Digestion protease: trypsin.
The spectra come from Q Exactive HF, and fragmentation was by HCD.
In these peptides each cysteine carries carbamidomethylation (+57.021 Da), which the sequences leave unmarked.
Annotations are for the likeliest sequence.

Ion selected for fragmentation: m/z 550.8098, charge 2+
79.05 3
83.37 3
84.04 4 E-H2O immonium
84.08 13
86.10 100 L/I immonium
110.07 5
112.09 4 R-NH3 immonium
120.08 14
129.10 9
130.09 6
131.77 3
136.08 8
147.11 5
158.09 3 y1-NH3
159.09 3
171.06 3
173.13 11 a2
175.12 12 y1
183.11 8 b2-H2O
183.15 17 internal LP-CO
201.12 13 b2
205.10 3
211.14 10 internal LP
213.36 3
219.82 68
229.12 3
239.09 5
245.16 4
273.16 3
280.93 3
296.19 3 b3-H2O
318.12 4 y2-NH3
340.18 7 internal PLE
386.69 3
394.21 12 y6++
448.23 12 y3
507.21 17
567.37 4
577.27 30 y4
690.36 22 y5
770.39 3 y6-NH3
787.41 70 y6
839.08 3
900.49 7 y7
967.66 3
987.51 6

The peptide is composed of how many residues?
Number of residues: 9.

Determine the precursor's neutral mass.
Subtract 1.00728 from the m/z and multiply the result by 2: 1099.605 Da.

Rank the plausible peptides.
* LSLPLEICR [secure, 99%]

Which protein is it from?
Uncharacterized protein (PF3D7_0922800, C0H552), residues 809 to 817.